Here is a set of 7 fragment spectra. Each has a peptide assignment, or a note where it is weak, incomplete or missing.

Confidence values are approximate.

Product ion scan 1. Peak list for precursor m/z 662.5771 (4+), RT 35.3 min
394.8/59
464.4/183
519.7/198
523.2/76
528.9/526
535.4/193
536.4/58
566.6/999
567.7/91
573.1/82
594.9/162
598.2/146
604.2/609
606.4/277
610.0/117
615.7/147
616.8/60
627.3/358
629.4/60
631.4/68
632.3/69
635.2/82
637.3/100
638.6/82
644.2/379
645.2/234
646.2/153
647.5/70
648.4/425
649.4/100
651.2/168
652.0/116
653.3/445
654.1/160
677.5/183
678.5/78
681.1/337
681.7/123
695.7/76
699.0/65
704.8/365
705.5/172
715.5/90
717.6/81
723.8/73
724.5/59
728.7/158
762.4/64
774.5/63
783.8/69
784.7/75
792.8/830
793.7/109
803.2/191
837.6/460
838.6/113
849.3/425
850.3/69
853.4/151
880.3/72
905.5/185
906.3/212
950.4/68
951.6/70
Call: ARDYPNSSLDRNGHLLC[Carbamidomethyl]AAATSTR with an M+1 precursor 70%; else ARDYPNSSLDRN[Deamidated]GHLLC[Carbamidomethyl]AAATSTR 25%
Either deamidation, or the instrument picked a heavier isotope.
Peak labels (first sequence):
464.4,y4
528.9,b14³⁺
535.4,y5
536.4,y5 M+1
566.6,b15³⁺
604.2,b16³⁺
606.4,y6
629.4,y12²⁺
638.6,b11²⁺
644.2,y18³⁺
677.5,y7
678.5,y7 M+1
681.1,b18³⁺
704.8,b19³⁺
792.8,b14²⁺
837.6,y8
838.6,y8 M+1
849.3,b15²⁺
905.5,b16²⁺

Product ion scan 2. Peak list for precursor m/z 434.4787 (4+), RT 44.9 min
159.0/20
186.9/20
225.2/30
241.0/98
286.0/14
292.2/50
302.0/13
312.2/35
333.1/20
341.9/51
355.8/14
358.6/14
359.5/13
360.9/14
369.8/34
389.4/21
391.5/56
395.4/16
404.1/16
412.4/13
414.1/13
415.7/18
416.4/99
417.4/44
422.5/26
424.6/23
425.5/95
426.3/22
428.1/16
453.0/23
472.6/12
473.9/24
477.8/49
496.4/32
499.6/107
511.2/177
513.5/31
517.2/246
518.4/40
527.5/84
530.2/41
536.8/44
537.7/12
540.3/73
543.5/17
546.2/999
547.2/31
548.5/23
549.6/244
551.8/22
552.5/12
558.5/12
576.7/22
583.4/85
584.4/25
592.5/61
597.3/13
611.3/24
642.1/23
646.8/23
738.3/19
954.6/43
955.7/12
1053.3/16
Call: VSQ[Deamidated]HVWSEVVSALHR 95%
Monoisotopic mass: 1733.8849 Da
Precursor error: +0.4 ppm
Intensity explained: 61%
Peak labels:
312.2,y2
341.9,y6²⁺
369.8,b6²⁺
391.5,y7²⁺
425.5,y3
426.3,y3 M+1
477.8,b8²⁺
496.4,y4
499.6,y9²⁺
511.2,y13-H2O³⁺
517.2,y13³⁺
527.5,b9²⁺
546.2,y14³⁺
583.4,y5
584.4,y5 M+1
592.5,y10²⁺
642.1,y11²⁺
954.6,b8
955.7,b8 M+1

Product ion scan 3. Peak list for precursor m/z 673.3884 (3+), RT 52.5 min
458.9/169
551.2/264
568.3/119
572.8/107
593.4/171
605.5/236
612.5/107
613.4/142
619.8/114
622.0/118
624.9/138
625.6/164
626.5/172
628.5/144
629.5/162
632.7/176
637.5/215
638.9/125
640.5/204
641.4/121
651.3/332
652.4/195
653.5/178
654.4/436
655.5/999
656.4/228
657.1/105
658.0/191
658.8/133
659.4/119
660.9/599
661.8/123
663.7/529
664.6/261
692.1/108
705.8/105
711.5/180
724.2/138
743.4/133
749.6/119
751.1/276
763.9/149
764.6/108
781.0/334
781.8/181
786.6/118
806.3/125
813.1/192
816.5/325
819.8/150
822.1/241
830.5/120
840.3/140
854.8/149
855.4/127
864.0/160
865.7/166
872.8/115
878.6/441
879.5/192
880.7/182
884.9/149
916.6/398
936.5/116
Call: NM[Oxidation]LAAVEKVEPLLIYAVK with an M+1 precursor 98%
Monoisotopic mass: 2016.1329 Da
Intensity explained: 13%
Peak labels:
572.8,y10²⁺
593.4,y5
751.1,y13²⁺
786.6,y14²⁺
822.1,y15²⁺
878.6,y16²⁺
916.6,y8

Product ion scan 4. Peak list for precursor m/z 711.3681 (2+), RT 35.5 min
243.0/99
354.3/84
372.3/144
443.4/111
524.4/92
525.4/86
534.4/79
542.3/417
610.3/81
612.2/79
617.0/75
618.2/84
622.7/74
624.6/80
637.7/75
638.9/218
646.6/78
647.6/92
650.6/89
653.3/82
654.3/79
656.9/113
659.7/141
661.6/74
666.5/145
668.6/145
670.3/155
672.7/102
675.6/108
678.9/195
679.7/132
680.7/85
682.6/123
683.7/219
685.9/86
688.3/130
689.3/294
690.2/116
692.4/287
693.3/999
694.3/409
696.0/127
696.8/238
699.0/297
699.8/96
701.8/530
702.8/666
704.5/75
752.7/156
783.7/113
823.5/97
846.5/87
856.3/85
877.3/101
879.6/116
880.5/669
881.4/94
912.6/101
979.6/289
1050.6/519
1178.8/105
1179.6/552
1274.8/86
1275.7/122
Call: NKEAVGALQ[Deamidated]EYAK 95%
Monoisotopic mass: 1420.7198 Da
Precursor error: +1.3 ppm
Intensity explained: 36%
Peak labels:
243.0,b2
354.3,b3-H2O
372.3,b3
443.4,b4
524.4,b5-H2O
542.3,b5
670.3,b7
702.8,p-H2O²⁺
823.5,y7
880.5,y8
881.4,y8 M+1
912.6,b9
979.6,y9
1050.6,y10
1179.6,y11
1275.7,b12

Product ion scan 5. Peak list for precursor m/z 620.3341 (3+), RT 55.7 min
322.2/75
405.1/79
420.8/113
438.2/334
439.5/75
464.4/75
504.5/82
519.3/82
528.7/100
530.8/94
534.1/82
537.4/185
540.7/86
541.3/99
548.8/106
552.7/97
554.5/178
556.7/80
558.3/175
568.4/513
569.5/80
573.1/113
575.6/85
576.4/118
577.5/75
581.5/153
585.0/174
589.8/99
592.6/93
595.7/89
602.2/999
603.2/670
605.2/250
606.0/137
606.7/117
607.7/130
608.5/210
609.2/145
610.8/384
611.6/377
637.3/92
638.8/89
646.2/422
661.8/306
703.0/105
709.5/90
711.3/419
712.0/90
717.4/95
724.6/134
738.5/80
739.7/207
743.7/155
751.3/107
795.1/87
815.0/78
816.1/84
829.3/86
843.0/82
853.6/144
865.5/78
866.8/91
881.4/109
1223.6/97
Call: AALQAIALQ[Deamidated]LNDVVGSM[Oxidation]K 95%
Monoisotopic mass: 1857.9870 Da
Precursor error: -3.5 ppm
Intensity explained: 32%
Peak labels:
438.2,y4
519.3,y5-H2O
537.4,y5
554.5,y10²⁺
568.4,b6
569.5,b6 M+1
610.8,y11²⁺
646.2,y12²⁺
661.8,b13²⁺
711.3,b14²⁺
738.5,y14²⁺
751.3,y7
865.5,y8
881.4,b9
1223.6,b12

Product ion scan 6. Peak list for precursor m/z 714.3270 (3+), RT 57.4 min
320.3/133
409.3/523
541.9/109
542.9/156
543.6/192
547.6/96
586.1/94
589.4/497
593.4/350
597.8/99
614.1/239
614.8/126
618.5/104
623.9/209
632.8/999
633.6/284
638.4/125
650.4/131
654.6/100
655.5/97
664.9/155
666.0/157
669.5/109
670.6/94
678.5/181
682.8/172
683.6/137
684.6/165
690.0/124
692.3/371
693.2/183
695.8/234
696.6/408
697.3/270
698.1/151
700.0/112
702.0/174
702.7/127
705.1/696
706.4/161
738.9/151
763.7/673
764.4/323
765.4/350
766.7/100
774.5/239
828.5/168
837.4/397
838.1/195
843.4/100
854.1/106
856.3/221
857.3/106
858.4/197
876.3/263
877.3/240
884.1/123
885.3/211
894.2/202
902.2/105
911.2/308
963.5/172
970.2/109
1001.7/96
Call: GYVFFDFSPGEDSVMDSIK with an M+1 precursor 99%
Monoisotopic mass: 2138.9507 Da
Intensity explained: 40%
Peak labels:
589.4,y11²⁺
593.4,y5
614.1,b5
623.9,b11²⁺ or y12-H2O²⁺
632.8,y12²⁺
692.3,y6
693.2,y6 M+1
706.4,y13²⁺
763.7,y14²⁺
765.4,b14-H2O²⁺
774.5,b14²⁺
837.4,y15²⁺
876.3,b7
894.2,y8
911.2,y16²⁺
963.5,b8

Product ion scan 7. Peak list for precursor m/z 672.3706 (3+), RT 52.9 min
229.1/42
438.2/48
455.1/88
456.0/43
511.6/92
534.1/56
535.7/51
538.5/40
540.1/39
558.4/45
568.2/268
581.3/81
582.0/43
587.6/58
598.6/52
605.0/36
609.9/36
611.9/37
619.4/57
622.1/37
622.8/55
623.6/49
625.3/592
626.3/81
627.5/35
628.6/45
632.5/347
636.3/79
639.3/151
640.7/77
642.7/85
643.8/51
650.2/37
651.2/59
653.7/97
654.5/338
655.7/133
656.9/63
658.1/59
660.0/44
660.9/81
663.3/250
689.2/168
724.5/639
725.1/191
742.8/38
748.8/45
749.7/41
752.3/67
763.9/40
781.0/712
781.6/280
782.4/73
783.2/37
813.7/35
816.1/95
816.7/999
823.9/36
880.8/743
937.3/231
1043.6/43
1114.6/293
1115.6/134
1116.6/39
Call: AALQAIALQ[Deamidated]LNDVVGSM[Oxidation]KR 80%; else AALQAIALQLN[Deamidated]DVVGSM[Oxidation]KR 5%
The fragments leave the site open.
Peak labels (first sequence):
455.1,b5
511.6,y9²⁺
568.2,b6
625.3,y17³⁺
632.5,y11²⁺
639.3,b7
689.2,y12²⁺
724.5,y13²⁺
752.3,b8
781.0,y14²⁺
816.7,y15²⁺
880.8,y16²⁺
937.3,y17²⁺

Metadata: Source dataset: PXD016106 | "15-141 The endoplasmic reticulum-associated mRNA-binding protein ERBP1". Species: Trypanosoma brucei. Sample details: material: bloodstream-form cells, affinity-purified protein complexes; extract: tandem affinity purification eluate. Peptides were produced with trypsin as the protease. Instrument and fragmentation method: LTQ Orbitrap, CID. Expect fragment mass errors of up to 0.5 m/z.